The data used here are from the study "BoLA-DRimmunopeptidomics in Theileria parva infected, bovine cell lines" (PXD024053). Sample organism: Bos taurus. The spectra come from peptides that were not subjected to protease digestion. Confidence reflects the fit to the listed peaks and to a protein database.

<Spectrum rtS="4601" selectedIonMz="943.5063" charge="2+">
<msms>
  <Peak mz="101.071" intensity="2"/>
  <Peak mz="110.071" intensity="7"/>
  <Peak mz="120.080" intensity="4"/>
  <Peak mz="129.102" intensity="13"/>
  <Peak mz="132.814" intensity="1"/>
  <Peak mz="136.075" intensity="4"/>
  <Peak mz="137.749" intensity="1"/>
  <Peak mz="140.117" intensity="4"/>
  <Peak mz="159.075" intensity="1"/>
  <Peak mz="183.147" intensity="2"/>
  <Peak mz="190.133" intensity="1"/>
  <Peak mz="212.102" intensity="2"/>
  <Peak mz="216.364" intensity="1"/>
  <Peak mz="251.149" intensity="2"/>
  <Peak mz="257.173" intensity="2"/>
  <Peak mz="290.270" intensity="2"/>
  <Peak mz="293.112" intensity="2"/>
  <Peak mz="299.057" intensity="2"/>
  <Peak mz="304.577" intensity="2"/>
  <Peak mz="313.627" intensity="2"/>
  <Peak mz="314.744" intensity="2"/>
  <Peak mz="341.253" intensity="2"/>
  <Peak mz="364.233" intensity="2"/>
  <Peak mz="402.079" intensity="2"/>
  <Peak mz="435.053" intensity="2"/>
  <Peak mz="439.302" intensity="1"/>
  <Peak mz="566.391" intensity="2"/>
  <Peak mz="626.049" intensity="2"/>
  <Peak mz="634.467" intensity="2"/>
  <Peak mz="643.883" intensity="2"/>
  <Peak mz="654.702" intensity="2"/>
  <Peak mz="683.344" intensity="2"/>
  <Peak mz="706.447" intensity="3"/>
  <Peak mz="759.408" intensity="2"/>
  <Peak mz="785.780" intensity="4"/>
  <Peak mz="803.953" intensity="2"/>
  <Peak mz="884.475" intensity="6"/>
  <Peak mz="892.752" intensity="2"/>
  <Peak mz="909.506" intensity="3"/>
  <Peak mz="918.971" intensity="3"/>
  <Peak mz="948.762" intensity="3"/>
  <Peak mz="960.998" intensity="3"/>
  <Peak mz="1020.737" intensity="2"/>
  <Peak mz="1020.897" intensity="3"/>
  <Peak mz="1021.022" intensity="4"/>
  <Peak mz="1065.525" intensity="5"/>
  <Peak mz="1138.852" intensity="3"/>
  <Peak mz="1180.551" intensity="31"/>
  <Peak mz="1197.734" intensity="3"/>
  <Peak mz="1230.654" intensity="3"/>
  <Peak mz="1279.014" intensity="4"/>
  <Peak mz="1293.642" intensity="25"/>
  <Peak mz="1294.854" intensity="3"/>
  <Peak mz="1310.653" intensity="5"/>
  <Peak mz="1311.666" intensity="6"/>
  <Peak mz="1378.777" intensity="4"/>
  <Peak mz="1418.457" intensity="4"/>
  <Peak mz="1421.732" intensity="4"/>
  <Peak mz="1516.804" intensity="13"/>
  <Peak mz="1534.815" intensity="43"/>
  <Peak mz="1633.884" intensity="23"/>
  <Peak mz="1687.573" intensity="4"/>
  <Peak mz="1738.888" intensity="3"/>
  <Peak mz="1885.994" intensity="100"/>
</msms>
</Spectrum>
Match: (-17.03)-QARQLENELDLKLVSF
Estimated confidence: probable, 90%
Mods: cyclisation to pyroglutamate on the N-terminus | Chemical formula: C84H136N22O27 | Monoisotopic mass: 1884.9945 Da | Mass error: +1.9 ppm | Share of listed intensity explained: 63% | Cleavages seen: 6 of 15 | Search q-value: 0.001 | Precursor neutral mass: 1884.998 Da | Order not shown by the fragments: Q1-L9, S15-F16
Fragment matches: y6 = 706.447, b9 = 1065.525, b10 = 1180.551, b11 = 1293.642, b12 = 1421.732, b13 = 1534.815, b14 = 1633.884, b13-H2O = 1516.804, precursor = 1885.994, int KLV = 341.253, immonium Q = 101.071, immonium F = 120.080